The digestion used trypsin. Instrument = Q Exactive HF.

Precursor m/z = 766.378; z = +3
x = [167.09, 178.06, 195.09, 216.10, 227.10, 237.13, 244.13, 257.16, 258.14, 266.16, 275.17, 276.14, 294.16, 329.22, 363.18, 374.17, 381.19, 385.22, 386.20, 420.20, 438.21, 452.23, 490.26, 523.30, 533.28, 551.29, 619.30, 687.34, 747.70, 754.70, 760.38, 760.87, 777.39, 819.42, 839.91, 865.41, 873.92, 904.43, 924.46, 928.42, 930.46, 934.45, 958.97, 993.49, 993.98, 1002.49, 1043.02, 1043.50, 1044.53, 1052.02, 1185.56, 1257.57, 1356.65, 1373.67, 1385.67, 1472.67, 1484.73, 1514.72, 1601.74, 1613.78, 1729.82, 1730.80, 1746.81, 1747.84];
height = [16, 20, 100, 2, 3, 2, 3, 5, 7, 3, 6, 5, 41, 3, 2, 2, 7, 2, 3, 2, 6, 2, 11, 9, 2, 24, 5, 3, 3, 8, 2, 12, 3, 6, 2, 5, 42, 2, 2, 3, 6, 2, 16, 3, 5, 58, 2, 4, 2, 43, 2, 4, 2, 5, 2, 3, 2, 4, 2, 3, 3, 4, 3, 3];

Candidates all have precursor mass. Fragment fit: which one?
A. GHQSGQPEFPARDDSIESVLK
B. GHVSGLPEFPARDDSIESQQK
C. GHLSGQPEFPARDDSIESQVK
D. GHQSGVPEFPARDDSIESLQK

B

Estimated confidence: 99%
Identified fragments:
mz,ion
167.09,a2
195.09,b2
216.10,int. SQ
227.10,int. PE
237.13,int. HV
244.13,int. VSG
257.16,y2-H2O
258.14,y2-NH3
266.16,a3
275.17,y2
276.14,b3-H2O
294.16,b3
363.18,b4-H2O
374.17,int. PEF
381.19,b4
385.22,y3-H2O
386.20,y3-NH3
420.20,b5-H2O
438.21,b5
490.26,y4
523.30,a6
533.28,b6-H2O
551.29,b6
619.30,y5
687.34,y12^2
760.38,prec-H2O^3
760.87,y13^2
777.39,b8
819.42,y7
839.91,b16^2
865.41,y15-NH3^2
873.92,y15^2
904.43,b17^2
924.46,b9
930.46,y16^2
934.45,y8
958.97,y17^2
993.49,y18-H2O^2
993.98,y18-NH3^2
1002.49,y18^2
1043.02,y19-H2O^2
1043.50,y19-NH3^2
1052.02,y19^2
1356.65,y12-NH3
1373.67,y12
1729.82,y15-NH3
1746.81,y15